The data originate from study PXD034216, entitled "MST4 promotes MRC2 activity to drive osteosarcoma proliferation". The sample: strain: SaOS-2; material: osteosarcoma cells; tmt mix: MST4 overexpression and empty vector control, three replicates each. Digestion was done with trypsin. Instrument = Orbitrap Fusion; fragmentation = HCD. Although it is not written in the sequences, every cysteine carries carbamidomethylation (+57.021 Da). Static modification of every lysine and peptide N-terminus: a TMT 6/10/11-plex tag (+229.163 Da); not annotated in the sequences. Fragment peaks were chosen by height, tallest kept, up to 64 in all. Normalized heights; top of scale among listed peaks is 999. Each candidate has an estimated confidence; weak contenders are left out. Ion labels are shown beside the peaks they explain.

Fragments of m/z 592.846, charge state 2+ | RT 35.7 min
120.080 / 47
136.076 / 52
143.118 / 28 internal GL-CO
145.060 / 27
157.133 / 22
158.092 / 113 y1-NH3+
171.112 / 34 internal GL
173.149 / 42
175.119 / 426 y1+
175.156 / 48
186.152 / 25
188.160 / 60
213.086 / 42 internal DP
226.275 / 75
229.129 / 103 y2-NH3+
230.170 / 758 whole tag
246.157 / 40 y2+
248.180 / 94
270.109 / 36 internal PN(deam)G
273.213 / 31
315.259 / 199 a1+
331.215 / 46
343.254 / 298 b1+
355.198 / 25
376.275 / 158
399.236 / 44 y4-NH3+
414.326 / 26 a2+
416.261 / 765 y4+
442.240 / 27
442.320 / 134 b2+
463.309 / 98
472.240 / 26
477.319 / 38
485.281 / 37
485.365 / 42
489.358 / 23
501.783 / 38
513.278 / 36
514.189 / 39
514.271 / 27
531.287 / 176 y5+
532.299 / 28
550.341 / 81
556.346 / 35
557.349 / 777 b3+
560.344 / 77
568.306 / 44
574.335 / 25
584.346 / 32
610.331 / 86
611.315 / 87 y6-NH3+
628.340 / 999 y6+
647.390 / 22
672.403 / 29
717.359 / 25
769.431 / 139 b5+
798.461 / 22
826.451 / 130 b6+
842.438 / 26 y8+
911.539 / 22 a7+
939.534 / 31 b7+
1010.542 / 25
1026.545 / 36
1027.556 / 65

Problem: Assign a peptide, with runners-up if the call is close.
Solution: IVDPN(deam)GLAR
How sure: secure

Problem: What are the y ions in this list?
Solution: y1, y2, y4, y5, y6 and y8.

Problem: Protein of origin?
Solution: Transcription factor ETV6 (ETV6, P41212), residues 370 to 378.

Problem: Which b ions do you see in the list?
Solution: b1, b2, b3, b5, b6 and b7.

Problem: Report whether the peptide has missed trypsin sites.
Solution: The peptide contains none.